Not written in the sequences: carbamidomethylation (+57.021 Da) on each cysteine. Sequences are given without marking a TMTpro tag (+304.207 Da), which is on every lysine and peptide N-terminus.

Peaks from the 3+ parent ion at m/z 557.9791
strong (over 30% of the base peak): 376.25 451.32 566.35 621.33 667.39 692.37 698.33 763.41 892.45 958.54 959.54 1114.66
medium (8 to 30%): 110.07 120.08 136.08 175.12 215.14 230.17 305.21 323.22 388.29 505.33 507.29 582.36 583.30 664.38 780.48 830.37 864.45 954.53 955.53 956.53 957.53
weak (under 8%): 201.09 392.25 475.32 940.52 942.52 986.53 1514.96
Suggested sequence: AMNAAEITDK (99%)
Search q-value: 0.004
Neutral mass: 1670.915 Da
Peptide ends: one end was not made by the enzyme
What each peak is: 451.32 -> y1, 566.35 -> y2, 667.39 -> y3, 780.48 -> y4, 376.25 -> b1, 507.29 -> b2, 621.33 -> b3, 692.37 -> b4, 763.41 -> b5, 892.45 -> b6, 664.38 -> a4, 864.45 -> a6, 201.09 -> internal AE, 215.14 -> internal IT, 305.21 -> cleaved tag

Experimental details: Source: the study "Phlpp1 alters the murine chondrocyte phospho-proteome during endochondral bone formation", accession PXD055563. Species sampled: Mus musculus. Recorded for this sample: material: chondrocytes; extract: total protein (unenriched); fraction: 01. For digestion, trypsin was used. MS/MS acquired on Orbitrap Fusion Lumos.